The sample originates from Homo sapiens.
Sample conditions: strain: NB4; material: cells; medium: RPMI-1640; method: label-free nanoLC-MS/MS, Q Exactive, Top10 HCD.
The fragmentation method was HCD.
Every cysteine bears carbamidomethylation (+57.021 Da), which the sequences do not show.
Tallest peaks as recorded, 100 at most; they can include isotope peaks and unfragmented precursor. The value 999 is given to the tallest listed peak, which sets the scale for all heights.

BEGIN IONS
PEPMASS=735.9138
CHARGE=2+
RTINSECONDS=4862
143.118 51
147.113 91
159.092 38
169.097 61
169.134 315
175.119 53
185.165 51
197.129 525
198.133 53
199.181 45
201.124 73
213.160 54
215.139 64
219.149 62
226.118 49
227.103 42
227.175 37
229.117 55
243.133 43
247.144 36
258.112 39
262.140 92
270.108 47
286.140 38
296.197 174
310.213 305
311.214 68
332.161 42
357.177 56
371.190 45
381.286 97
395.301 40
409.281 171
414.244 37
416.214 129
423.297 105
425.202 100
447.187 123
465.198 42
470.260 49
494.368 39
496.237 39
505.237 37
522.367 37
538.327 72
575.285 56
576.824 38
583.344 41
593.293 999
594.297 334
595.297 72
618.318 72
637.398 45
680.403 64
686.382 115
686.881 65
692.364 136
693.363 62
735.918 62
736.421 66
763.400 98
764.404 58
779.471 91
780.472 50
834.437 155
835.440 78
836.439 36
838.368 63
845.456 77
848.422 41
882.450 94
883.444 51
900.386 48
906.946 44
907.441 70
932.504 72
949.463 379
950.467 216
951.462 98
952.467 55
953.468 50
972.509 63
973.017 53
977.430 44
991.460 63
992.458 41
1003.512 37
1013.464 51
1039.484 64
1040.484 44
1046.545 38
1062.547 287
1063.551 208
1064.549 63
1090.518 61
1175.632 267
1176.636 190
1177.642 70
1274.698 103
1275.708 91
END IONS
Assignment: VPVLLDAAVPAYDK (prob. 99%)
Mods: none; Mass error: +0.0 ppm; Share of listed intensity explained: 77%; Bonds covered: 13 of 13; Protein: Syntaxin-binding protein 2 (STXBP2, Q15833); Protein's organism: Homo sapiens; Observed mass: 1469.813 Da
Peak annotations: 147.113 y1; 262.140 y2; 425.202 y3; 496.237 y4; 593.293 y5; 692.364 y6; 763.400 y7; 834.437 y8; 949.463 y9; 1062.547 y10; 1175.632 y11; 1274.698 y12; 686.382 y13++; 197.129 b2; 296.197 b3; 409.281 b4; 522.367 b5; 637.398 b6; 779.471 b8; 575.285 y5-H2O; 169.134 a2; 381.286 a4; 494.368 a5; 735.918 p++; 169.097 internal-PA; 185.165 internal-VL-CO; 199.181 internal-LL-CO; 201.124 internal-LD-CO; 213.160 internal-VL; 227.175 internal-LL; 229.117 internal-LD; 310.213 internal-PVL; 332.161 internal-PAY; 357.177 internal-DAAV; 371.190 internal-LDAA; 423.297 internal-PVLL; 447.187 internal-PAYD; 538.327 internal-PVLLD; 198.133 b2 M+1; 311.214 internal-PVL M+1; 594.297 y5 M+1; 595.297 y5 M+2; 686.881 y13++ M+1; 693.363 y6 M+1; 736.421 p++ M+1; 764.404 y7 M+1; 780.472 b8 M+1; 835.440 y8 M+1; 836.439 y8 M+2; 950.467 y9 M+1; 951.462 y9 M+2; 952.467 y9 M+3; 1063.551 y10 M+1; 1064.549 y10 M+2; 1176.636 y11 M+1; 1177.642 y11 M+2; 1275.708 y12 M+1